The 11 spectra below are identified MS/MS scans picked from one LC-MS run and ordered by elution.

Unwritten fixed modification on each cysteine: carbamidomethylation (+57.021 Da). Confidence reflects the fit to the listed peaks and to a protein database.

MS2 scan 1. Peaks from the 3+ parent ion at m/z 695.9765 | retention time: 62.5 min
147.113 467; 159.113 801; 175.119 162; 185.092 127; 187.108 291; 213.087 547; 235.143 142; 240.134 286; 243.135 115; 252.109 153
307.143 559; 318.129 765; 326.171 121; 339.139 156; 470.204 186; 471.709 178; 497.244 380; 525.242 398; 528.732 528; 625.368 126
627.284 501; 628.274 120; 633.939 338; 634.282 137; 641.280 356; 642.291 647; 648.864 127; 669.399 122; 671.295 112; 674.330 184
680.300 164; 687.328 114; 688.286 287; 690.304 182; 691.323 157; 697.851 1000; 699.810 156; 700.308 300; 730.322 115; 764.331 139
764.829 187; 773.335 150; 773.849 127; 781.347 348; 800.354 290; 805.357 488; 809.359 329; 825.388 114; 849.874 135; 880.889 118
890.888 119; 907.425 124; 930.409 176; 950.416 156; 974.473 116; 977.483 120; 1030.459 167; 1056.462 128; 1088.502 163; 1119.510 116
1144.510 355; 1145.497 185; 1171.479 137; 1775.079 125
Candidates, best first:
1. SVSNHYGGLDGGHYTAYCK | near certain, 99%
PTMs: only the fixed ones | Formula: C90H128N26O30S | Monoisotopic mass: 2084.9010 Da | Source protein: Ubiquitin carboxyl-terminal hydrolase 8 (USP8, P40818) | Protein's organism: Homo sapiens
Ions assigned: 159.11 a2, 642.29 y5, 307.14 y2, 528.73 y9++, 805.36 y6, 147.11 y1, 525.24 b5, 497.24 a5, 641.28 b13++, 1144.51 b12, 781.35 y14++, 633.94 y17+++, 187.11 b2, 800.35 b16-NH3++, 764.83 b15-NH3++, 470.20 y3, 690.30 precursor-NH3+++, 471.71 y7++, 1030.46 b10, 950.42 y17++, 699.81 y13++, 339.14 int(SNH), 252.11 int(NH), 773.34 b15++, 764.33 b15-H2O++, 634.28 y11-NH3++, 1171.48 y10, 849.87 y15++, 1056.46 y9, 671.30 y12++

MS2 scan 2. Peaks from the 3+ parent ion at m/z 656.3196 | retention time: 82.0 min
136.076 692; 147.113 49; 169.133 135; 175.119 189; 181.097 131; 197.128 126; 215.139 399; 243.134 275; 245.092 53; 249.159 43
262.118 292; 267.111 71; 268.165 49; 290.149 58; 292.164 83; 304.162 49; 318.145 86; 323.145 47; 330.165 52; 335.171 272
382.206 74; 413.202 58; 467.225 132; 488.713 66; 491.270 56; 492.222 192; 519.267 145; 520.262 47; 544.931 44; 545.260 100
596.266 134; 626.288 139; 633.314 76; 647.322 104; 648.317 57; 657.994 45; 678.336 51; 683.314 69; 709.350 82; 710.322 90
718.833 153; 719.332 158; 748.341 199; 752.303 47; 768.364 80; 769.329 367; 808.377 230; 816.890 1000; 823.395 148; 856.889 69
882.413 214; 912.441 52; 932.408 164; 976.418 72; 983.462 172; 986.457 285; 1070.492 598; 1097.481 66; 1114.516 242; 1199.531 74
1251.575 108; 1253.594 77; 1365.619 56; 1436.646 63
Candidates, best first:
1. (carb)-YKPVANHQYNIEYER | near certain, 98%
PTMs: carbamylation on the N-terminus | Formula: C88H127N25O27 | Monoisotopic mass: 1965.9333 Da | Source protein: General transcription factor IIF subunit 2 (GTF2F2, P13984) | Protein's organism: Homo sapiens
Ions assigned: 816.89 y13++, 136.08 imm(Y), 986.46 y7, 335.17 b2, 1114.52 y8, 808.38 y13-NH3++, 175.12 y1, 719.33 y11++ isotope, 718.83 y11++, 823.40 y6, 519.27 int(PVANH), 626.29 y9++, 169.13 int(PV-CO), 596.27 y4, 467.23 y3, 197.13 int(PV), 1251.58 y9, 647.32 int(PVANHQ), 710.32 y11-NH3++, 318.15 b2-NH3, 709.35 y5, 768.36 y12++, 382.21 int(PVAN), 683.31 y10++, 1097.48 y8-NH3, 1436.65 y11, 1365.62 y10, 304.16 y2, 268.17 int(PVA), 323.15 int(ANH), 544.93 y13+++
Probable co-eluting peptide: LESTLNYGMER, charge 2, m/z 656.81; its peaks: 243.13 b2, 330.17 b3, 492.22 y4, 769.33 y6, 882.41 y7, 983.46 y8, 1070.49 y9, 1199.53 y10

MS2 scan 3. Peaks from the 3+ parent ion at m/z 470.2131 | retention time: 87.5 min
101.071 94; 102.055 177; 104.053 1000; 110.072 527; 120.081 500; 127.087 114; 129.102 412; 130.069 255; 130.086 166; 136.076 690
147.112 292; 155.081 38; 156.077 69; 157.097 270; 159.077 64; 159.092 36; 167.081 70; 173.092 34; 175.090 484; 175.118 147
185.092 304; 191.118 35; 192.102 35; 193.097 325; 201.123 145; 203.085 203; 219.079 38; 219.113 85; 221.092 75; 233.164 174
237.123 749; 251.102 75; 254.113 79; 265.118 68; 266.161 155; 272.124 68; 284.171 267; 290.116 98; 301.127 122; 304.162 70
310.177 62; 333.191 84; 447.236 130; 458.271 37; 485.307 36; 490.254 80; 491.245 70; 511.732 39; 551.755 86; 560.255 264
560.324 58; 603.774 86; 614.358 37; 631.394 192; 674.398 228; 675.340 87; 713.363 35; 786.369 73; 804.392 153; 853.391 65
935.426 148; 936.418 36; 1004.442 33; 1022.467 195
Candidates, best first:
1. MASPSMEDLYHK | near certain, 99%
PTMs: none | Formula: C60H93N15O20S2 | Monoisotopic mass: 1407.6163 Da | Source protein: Cell division cycle and apoptosis regulator protein 1 (CCAR1, Q8IX12) | Protein's organism: Homo sapiens
Ions assigned: 104.05 imm(M), 136.08 imm(Y), 110.07 imm(H), 175.09 a2, 129.10 y1-H2O, 185.09 int(SP), 147.11 y1, 157.10 int(SP-CO), 284.17 y2, 560.26 y9++, 203.09 b2, 1022.47 y8, 102.06 imm(E), 130.09 y1-NH3, 266.16 y2-H2O, 804.39 y6, 935.43 y7, 447.24 y3, 301.13 int(YH), 290.12 b3, 675.34 y5, 603.77 y10++, 551.76 y9-NH3++, 254.11 int(SPS-H2O), 786.37 y6-H2O, 167.08 int(SP-H2O), 272.12 int(SPS), 159.08 int(AS), 560.32 y4, 511.73 y8++, 219.08 int(SM), 1004.44 y8-H2O

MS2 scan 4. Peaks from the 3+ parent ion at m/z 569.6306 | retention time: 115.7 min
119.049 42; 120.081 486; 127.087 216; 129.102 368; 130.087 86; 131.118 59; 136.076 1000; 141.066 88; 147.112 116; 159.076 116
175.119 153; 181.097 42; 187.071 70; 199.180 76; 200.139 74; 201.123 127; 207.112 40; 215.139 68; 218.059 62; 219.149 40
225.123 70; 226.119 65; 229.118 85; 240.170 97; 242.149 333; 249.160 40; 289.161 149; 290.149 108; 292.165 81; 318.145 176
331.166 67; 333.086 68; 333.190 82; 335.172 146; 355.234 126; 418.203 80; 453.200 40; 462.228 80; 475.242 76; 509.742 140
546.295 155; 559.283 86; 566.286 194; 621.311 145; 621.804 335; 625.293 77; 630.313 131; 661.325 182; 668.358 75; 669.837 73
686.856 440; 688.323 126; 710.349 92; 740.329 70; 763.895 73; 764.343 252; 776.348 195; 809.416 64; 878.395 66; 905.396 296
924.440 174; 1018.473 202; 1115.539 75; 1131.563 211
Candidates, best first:
1. (carb)-YKLQLLEDDKENR | near certain, 99%
PTMs: carbamylation on the N-terminus | Formula: C73H119N21O26 | Monoisotopic mass: 1705.8635 Da | Source protein: Poly [ADP-ribose] polymerase 1 (PARP1, P09874) | Protein's organism: Homo sapiens
Ions assigned: 136.08 imm(Y), 686.86 y11++, 621.80 y10-NH3++, 242.15 int(LQ), 905.40 y7, 1131.56 y9, 1018.47 y8, 776.35 y6, 566.29 y9++, 661.33 y5, 318.15 b2-NH3, 546.30 y4, 175.12 y1, 289.16 y2, 335.17 b2, 621.31 y10-H2O++, 509.74 y8++, 630.31 y10++, 355.23 int(LQL), 559.28 b4-NH3, 418.20 y3, 331.17 y5++, 453.20 y7++

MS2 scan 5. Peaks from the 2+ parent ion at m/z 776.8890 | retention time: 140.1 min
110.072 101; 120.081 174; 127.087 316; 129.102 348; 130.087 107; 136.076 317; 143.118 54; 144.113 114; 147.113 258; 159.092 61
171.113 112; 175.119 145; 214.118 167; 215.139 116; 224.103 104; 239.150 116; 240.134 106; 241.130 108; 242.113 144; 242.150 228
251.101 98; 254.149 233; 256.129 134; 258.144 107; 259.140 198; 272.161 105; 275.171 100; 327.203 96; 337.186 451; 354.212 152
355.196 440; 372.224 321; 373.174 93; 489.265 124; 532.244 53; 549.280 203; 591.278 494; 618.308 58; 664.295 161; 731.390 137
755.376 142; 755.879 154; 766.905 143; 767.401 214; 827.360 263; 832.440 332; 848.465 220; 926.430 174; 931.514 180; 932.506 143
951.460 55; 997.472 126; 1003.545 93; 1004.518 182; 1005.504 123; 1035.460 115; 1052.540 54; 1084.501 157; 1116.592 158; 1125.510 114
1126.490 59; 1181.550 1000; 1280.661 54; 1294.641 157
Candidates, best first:
1. (carb)-KSLPSAVYCIEDK | near certain, 98%
PTMs: carbamylation on the N-terminus | Formula: C67H109N17O23S | Monoisotopic mass: 1551.7603 Da | Source protein: U4/U6.U5 tri-snRNP-associated protein 1 (SART1, O43290) | Protein's organism: Homo sapiens
Ions assigned: 1181.55 y10, 591.28 y10++, 355.20 b3-NH3, 129.10 y1-H2O, 372.22 b3, 136.08 imm(Y), 827.36 y6, 147.11 y1, 259.14 b2, 926.43 y7, 664.30 y5, 1084.50 y9, 1294.64 y11, 354.21 b3-H2O, 242.11 b2-NH3, 256.13 int(PSA), 997.47 y8, 144.11 a1, 171.11 int(AV), 241.13 b2-H2O, 258.14 int(SAV), 130.09 y1-NH3, 240.13 int(SAV-H2O), 373.17 y3-H2O, 143.12 int(AV-CO)

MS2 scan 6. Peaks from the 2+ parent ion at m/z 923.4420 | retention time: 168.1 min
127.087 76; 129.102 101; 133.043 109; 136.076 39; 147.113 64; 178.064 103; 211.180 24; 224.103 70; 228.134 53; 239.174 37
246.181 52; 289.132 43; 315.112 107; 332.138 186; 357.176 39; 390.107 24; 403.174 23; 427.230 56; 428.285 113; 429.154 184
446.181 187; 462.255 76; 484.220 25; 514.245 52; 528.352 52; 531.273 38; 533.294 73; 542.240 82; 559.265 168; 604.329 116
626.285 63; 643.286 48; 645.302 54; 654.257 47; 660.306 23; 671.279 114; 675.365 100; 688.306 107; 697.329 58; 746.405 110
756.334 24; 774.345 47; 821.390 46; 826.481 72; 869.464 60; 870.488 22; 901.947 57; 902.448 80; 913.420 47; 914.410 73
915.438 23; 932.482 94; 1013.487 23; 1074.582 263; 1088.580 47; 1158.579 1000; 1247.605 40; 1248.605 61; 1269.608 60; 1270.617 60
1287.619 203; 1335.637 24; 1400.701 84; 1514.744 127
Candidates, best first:
1. (carb)-CKNLEPEWAAAASEVK | near certain, 99%
PTMs: carbamylation on the N-terminus | Formula: C79H124N22O27S | Monoisotopic mass: 1844.8727 Da | Source protein: Protein disulfide-isomerase A6 (PDIA6, Q15084) | Protein's organism: Homo sapiens
Ions assigned: 1158.58 y11, 1287.62 y12, 446.18 b3, 332.14 b2, 429.15 b3-NH3, 559.27 b4, 1514.74 y14, 604.33 y6, 671.28 b5-NH3, 746.41 y8, 133.04 imm(C(cam)), 688.31 b5, 315.11 b2-NH3, 129.10 y1-H2O, 675.37 y7, 932.48 y9, 1400.70 y13, 542.24 b4-NH3, 462.26 y4, 914.41 b7, 533.29 y5, 147.11 y1, 1270.62 y12-H2O isotope, 1269.61 y12-H2O, 228.13 int(NL), 246.18 y2, 357.18 int(NLE), 531.27 a4, 484.22 int(PEWA)

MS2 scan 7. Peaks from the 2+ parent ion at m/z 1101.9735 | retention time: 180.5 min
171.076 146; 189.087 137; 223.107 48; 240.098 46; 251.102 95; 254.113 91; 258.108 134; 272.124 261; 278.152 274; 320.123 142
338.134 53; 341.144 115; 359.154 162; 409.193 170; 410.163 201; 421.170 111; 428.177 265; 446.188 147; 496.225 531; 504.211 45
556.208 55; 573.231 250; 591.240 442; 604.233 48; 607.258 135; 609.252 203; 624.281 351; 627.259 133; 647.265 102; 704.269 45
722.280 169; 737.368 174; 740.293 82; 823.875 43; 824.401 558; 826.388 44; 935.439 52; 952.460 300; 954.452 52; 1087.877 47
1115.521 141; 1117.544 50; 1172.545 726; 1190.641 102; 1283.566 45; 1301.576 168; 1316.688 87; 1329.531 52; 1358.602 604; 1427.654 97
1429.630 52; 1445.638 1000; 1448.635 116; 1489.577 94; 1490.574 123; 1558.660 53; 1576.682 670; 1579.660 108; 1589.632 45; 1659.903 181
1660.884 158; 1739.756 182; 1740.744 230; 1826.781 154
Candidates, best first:
1. STTSSYMSGEGYQSLQSMMK | near certain, 99%
PTMs: none | Formula: C90H143N23O35S3 | Monoisotopic mass: 2201.9279 Da | Source protein: Cyclin-K (CCNK, O75909) | Protein's organism: Homo sapiens
Ions assigned: 1445.64 y13, 1172.55 y10, 1576.68 y14, 1358.60 y12, 824.40 y7, 496.23 y4, 624.28 y5, 952.46 y8, 278.15 y2, 272.12 b3-H2O, 1740.74 y15 isotope, 609.25 b6-H2O, 1739.76 y15, 737.37 y6, 409.19 y3, 1301.58 y11, 359.15 b4-H2O, 1826.78 y16, 446.19 b5-H2O, 171.08 b2-H2O, 320.12 int(SSY-H2O), 1115.52 y9, 189.09 b2, 607.26 y5-NH3, 627.26 b6, 1579.66 b15, 251.10 int(SY), 740.29 b7-H2O, 1558.66 y14-H2O, 338.13 int(SSY), 935.44 y8-NH3, 223.11 int(SY-CO), 1283.57 y11-H2O

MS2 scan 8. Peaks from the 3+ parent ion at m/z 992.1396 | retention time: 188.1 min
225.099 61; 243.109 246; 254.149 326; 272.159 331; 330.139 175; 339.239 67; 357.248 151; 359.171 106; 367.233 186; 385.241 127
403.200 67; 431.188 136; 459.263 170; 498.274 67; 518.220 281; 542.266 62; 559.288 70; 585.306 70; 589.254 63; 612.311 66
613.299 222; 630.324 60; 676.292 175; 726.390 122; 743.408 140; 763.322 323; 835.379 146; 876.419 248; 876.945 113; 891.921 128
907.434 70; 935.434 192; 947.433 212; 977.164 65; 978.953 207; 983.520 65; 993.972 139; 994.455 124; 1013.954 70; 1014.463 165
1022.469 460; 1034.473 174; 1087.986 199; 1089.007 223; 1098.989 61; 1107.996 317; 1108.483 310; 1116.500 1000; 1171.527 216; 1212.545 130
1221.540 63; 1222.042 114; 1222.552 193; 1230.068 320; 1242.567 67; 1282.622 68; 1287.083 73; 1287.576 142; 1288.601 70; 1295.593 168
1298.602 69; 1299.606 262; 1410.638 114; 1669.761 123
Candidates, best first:
1. LASLMNLGMSSSLNQQGAHSALSSASTSSH | near certain, 99%
PTMs: none | Formula: C120H200N38O46S2 | Monoisotopic mass: 2973.3920 Da | Source protein: Matrin-3 (MATR3, P43243) | Protein's organism: Homo sapiens
Ions assigned: 1116.50 y23++, 1022.47 y21++, 272.16 b3, 254.15 b3-H2O, 763.32 y8, 1230.07 y25++, 1108.00 y23-NH3++, 518.22 y5, 1299.61 y14, 876.42 y9, 243.11 y2, 613.30 b6-NH3, 1171.53 y12, 947.43 y10, 978.95 y20++, 1087.99 y22++, 1222.55 y25-NH3++ 2nd isotope, 935.43 y19++, 367.23 b4-H2O, 676.29 y7, 330.14 y3, 1034.47 y11, 1295.59 y26++, 1014.46 y21-NH3++ isotope, 357.25 a4, 835.38 y17++, 1287.58 y26-NH3++ isotope, 743.41 b7, 431.19 y4, 891.92 y18++, 385.24 b4, 1669.76 y17, 726.39 b7-NH3, 1410.64 y15-NH3, 1222.04 y25-NH3++ isotope, 1287.08 y26-NH3++, 1013.95 y21-NH3++, 498.27 b5-H2O, 403.20 int(ASLM), 1242.57 y13, 612.31 b6-H2O, 589.25 y6, 1221.54 y25-NH3++, 225.10 y2-H2O, 630.32 b6

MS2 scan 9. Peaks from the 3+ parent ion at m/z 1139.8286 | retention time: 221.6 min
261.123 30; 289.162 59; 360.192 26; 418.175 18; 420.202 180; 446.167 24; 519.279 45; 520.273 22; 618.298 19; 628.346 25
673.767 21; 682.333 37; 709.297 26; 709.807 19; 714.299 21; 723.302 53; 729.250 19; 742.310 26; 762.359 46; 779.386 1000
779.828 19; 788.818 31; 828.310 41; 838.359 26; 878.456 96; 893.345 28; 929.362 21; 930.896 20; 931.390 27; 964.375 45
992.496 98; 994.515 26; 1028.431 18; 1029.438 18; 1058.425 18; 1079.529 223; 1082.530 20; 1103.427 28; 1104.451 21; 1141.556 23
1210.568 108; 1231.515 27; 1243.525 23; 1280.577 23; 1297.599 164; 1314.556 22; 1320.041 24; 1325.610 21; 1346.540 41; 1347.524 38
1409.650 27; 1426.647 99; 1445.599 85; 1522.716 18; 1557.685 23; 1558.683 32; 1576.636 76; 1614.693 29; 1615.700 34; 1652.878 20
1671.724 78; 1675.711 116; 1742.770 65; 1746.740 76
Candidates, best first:
1. MASQSLMCGHQDVMVAGGMESMSNVPYVMNR | near certain, 99%
PTMs: only the fixed ones | Formula: C138H225N41O46S7 | Monoisotopic mass: 3416.4572 Da | Source protein: Acetyl-CoA acetyltransferase, mitochondrial (ACAT1, P24752) | Protein's organism: Homo sapiens
Ions assigned: 779.39 y6, 1079.53 y9, 420.20 y3, 1297.60 y11, 1675.71 b15, 1210.57 y10, 1426.65 y12, 992.50 y8, 878.46 y7, 1445.60 b13, 1671.72 y15, 1746.74 b16, 1576.64 b14, 1742.77 y16, 289.16 y2, 723.30 b13++, 762.36 y6-NH3, 1346.54 b12, 682.33 y5, 1615.70 y14 isotope, 1558.68 y13 isotope, 788.82 b14++, 261.12 int(PY), 1614.69 y14, 1231.52 b11, 931.39 b18++ isotope, 360.19 int(VPY), 838.36 b15++, 1320.04 b25++, 1280.58 y11-NH3, 1557.69 y13, 714.30 b13-H2O++, 1104.45 b21++, 673.77 b12++, 930.90 b18++, 618.30 b6, 418.18 b4

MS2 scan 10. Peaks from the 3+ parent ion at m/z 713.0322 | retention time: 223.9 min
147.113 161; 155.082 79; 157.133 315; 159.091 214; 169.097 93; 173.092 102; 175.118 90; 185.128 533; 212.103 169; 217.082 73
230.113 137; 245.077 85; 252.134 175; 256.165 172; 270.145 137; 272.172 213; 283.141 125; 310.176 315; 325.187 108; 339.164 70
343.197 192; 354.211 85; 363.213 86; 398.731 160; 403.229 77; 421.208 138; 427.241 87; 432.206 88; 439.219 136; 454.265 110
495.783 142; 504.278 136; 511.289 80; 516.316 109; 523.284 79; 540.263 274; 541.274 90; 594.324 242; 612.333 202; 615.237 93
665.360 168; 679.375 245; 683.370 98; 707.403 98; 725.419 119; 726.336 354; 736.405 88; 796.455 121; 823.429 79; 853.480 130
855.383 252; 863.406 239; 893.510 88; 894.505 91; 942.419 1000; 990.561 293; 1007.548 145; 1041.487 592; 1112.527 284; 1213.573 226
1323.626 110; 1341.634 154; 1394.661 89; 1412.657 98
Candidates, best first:
1. IAASPATLAGATAVSEWTEYK | near certain, 99%
PTMs: none | Formula: C96H149N23O32 | Monoisotopic mass: 2136.0739 Da | Source protein: Transcription elongation regulator 1 (TCERG1, O14776) | Protein's organism: Homo sapiens
Ions assigned: 942.42 y7, 1041.49 y8, 185.13 b2, 157.13 a2, 310.18 y2, 1112.53 y9, 540.26 y4, 855.38 y6, 594.32 b7-H2O, 1213.57 y10, 159.09 imm(W), 612.33 b7, 343.20 b4, 252.13 int(PAT-H2O), 256.17 b3, 212.10 int(AAS-H2O), 147.11 y1, 1341.63 y12, 1007.55 b12-H2O, 421.21 y3-H2O, 270.15 int(PAT), 230.11 int(AAS), 439.22 y3, 853.48 b10, 796.46 b9, 725.42 b8, 454.27 int(PATLA), 1323.63 y12-H2O, 325.19 b4-H2O, 173.09 int(AT), 1412.66 y13, 707.40 b8-H2O, 169.10 int(PA), 1394.66 y13-H2O, 511.29 b6, 155.08 int(AT-H2O), 217.08 int(SE)

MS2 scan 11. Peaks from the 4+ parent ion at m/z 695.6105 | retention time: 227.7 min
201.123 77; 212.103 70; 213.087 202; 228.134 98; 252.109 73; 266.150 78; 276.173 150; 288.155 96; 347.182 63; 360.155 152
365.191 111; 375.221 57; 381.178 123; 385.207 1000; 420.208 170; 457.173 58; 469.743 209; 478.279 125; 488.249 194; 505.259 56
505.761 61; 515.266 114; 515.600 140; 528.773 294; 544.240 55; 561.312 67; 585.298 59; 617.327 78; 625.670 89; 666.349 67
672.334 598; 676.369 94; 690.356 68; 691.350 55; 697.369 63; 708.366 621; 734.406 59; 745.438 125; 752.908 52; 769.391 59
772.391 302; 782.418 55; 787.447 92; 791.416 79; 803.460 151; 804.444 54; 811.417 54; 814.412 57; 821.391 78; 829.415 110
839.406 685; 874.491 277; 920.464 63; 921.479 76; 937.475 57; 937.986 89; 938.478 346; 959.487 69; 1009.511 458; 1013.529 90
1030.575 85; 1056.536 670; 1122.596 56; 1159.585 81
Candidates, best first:
1. HNLITEMVALNPDFKPPADYKPPAT | near certain, 99%
PTMs: none | Formula: C127H195N31O37S | Monoisotopic mass: 2778.4051 Da | Source protein: Splicing factor 1 (SF1, Q15637) | Protein's organism: Homo sapiens
Ions assigned: 385.21 y4, 839.41 b7, 1056.54 y10, 708.37 b6, 672.33 int(PPADYK), 1009.51 b9, 938.48 b8, 772.39 y14++, 528.77 y10++, 469.74 b8++, 213.09 int(PD), 488.25 int(PDFK), 420.21 b7++, 360.16 int(PDF), 276.17 int(FK), 515.60 y14+++ isotope, 478.28 b4, 381.18 int(PPAD), 515.27 y14+++, 365.19 b3, 829.42 y15++, 228.13 int(NL), 288.16 y3, 676.37 y6, 266.15 int(PPA), 821.39 b7-H2O, 921.48 y17++, 252.11 b2, 212.10 int(NP), 959.49 y9, 690.36 b6-H2O, 666.35 y12++, 561.31 b5-H2O, 347.18 b3-H2O, 920.46 b8-H2O, 505.76 b9++ isotope, 505.26 b9++, 1122.60 b10, 544.24 int(PPADY), 691.35 y19+++, 811.42 a7

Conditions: The sample was obtained from Homo sapiens. Recorded for this sample: strain: LoVo. The fragmentation method was HCD.